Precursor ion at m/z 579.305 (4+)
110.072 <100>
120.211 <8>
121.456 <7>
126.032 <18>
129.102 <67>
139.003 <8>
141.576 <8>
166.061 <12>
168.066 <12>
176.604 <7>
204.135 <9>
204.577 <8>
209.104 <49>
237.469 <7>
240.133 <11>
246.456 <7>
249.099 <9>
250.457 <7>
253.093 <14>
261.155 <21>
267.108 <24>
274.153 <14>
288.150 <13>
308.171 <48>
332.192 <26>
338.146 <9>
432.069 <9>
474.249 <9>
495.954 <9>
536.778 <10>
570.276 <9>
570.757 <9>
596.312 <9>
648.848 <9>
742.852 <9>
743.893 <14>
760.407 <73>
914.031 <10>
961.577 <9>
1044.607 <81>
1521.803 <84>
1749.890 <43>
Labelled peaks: y2 +GK 204.135; y3 +G 261.155; y4 +A 332.192; y8 760.407; y10 +KR 1044.607; y12++ +HD 648.848; y14 +PQ 1521.803; y16 +PM 1749.890; y19++++ +HEK 536.778; b3 +VAH 308.171; y1-H2O 129.102; b5-H2O++ 274.153; int(AH) 209.104; int(HE-H2O) 249.099; int(HD) 253.093; int(HE) 267.108; int(AHE) 338.146; H immonium 110.072
Peptide call: VAHEKPMPQHDKRPPPHAGGK (prob. 90%)
Share of listed intensity explained: 75% | Bond coverage: 10 of 20 | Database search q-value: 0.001 | Measured neutral mass: 2313.191 Da

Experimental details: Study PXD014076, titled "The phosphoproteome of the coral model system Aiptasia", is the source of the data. Species of origin: Exaiptasia diaphana. Experimental condition: material: whole anemones; extract: TiO2 phosphopeptide enrichment after high pH fractionation. The proteins were cleaved with trypsin. These are deconvoluted peaks, so an ion of higher charge, the precursor included, can appear at its 1+ m/z.